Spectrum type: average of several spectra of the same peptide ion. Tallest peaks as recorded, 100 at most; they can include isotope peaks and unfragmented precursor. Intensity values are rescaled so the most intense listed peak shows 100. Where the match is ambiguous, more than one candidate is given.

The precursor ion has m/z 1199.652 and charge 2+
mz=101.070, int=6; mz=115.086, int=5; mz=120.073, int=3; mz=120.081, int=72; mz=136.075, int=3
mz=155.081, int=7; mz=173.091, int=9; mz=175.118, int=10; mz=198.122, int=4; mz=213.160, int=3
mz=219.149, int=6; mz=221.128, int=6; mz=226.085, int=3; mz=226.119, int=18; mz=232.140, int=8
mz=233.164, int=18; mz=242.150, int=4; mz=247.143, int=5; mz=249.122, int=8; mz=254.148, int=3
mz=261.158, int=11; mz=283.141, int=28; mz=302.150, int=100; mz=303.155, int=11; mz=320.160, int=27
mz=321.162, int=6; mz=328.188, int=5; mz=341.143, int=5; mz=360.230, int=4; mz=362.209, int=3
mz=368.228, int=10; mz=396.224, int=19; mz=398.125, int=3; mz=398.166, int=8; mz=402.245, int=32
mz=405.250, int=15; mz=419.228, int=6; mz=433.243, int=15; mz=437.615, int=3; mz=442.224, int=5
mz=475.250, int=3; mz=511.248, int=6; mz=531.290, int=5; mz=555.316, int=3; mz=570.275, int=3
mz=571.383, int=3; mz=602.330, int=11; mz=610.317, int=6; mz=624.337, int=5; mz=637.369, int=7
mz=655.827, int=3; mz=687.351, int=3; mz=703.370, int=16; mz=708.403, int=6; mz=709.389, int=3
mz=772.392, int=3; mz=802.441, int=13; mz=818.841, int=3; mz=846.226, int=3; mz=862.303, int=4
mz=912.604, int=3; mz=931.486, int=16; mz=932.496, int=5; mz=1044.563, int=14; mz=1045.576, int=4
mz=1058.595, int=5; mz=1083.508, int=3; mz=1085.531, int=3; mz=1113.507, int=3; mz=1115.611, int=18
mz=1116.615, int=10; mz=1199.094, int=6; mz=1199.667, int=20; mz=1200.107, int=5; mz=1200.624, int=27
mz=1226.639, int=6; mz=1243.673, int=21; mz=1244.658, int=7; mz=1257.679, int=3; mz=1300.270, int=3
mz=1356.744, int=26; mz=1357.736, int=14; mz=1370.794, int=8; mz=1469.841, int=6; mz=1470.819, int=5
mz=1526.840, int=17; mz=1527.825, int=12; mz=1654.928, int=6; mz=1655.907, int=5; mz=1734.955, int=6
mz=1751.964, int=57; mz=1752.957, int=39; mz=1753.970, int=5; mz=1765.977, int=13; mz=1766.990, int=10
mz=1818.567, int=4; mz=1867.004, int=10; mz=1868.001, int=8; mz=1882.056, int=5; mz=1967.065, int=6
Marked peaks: 175.118 [y1 +R]; 232.140 [y2 +G]; 402.245 [y4 +GI]; 531.290 [y5 +E]; 602.330 [y6 +A]; 703.370 [y7 +T]; 802.441 [y8 +V]; 931.486 [y9 +E]; 1044.563 [y10 +I]; 1115.611 [y11 +A]; 1243.673 [y12 +Q]; 1356.744 [y13 +I]; 1469.841 [y14 +I]; 1526.840 [y15 +G]; 1654.928 [y16 +Q]; 1751.964 [y17 +P]; 173.091 [b2 +AT]; 320.160 [b3 +F]; 419.228 [b4 +V]; 1226.639 [y12-17]; 1734.955 [y17-17]; 155.081 [b2-18]; 302.150 [b3-18]; 1199.667 [p^2+]; 198.122 [internal PQ-28]; 219.149 [internal FV-28]; 221.128 [internal TF-28]; 226.119 [internal PQ]; 242.150 [internal IQ]; 247.143 [internal FV]; 249.122 [internal TF]; 283.141 [internal PQG]; 328.188 [internal VVD(+14.02)]; 396.224 [internal PQGI]; 442.224 [internal QAIE]; 475.250 [internal FVVD(+14.02)]; 637.369 [internal PQGIIQ]; 101.070 [immonium Q]; 120.081 [immonium F]; 303.155 [b3-18 isotope]; 321.162 [b3 isotope]; 932.496 [y9 isotope]; 1045.576 [y10 isotope]; 1116.615 [y11 isotope]; 1244.658 [y12 isotope]; 1357.736 [y13 isotope]; 1527.825 [y15 isotope]; 1655.907 [y16 isotope]; 1752.957 [y17 isotope]; 1753.970 [y17 2nd isotope]
Peptide matches:
#1 ATFVVD(+14.02)PQGIIQAIEVTAEGIGR	near certain, 99%
PTMs: methylation on D6 | Calculated monoisotopic mass: 2397.2904 Da | Protein: Alkyl hydroperoxide reductase C (ahpC, P0AE08) | Residues: 121-143 | Organism: Escherichia coli

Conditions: The sample originates from Escherichia coli. Fragmentation used: HCD.